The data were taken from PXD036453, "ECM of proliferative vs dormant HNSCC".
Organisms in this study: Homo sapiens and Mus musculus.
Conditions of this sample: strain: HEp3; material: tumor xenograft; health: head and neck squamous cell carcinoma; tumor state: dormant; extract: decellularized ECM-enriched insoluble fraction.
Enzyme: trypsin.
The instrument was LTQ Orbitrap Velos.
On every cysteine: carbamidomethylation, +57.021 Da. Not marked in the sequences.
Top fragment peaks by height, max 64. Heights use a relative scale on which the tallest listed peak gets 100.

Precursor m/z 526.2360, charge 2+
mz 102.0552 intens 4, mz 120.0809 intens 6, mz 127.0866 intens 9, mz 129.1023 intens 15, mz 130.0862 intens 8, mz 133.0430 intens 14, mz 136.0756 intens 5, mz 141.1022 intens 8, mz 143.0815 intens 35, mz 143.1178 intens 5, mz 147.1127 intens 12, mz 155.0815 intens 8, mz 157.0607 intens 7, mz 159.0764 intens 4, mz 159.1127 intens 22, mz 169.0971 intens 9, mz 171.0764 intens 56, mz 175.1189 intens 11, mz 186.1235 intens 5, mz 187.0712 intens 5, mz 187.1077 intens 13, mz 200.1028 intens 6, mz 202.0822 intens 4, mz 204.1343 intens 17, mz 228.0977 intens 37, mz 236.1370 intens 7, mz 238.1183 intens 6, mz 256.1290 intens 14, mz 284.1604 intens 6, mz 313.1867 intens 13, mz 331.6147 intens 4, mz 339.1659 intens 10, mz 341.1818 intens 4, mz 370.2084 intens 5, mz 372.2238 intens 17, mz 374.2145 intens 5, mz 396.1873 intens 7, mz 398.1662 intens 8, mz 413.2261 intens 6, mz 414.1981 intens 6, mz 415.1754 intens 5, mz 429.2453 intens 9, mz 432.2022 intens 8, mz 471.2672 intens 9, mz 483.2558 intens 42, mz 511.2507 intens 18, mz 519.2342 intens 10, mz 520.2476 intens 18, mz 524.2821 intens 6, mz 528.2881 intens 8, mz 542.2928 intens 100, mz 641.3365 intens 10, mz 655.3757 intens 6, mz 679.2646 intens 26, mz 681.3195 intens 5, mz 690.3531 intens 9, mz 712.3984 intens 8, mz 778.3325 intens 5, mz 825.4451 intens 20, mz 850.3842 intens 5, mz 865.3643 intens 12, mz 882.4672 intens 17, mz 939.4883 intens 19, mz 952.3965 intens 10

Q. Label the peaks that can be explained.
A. 175.1189: y1, 432.2022: y3, 519.2342: y4, 679.2646: y5, 778.3325: y6, 865.3643: y7, 952.3965: y8, 187.1077: b2, 415.1754: y3-NH3, 169.0971: b2-H2O, 256.1290: b3-H2O, 159.1127: a2, 133.0430: immonium C(cam)

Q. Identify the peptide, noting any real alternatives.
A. VSSVCSPCR, 0.99

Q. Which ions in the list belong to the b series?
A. b2.

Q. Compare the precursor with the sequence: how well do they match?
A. Compared with the calculated m/z (526.2366), the error amounts to -1.1 ppm.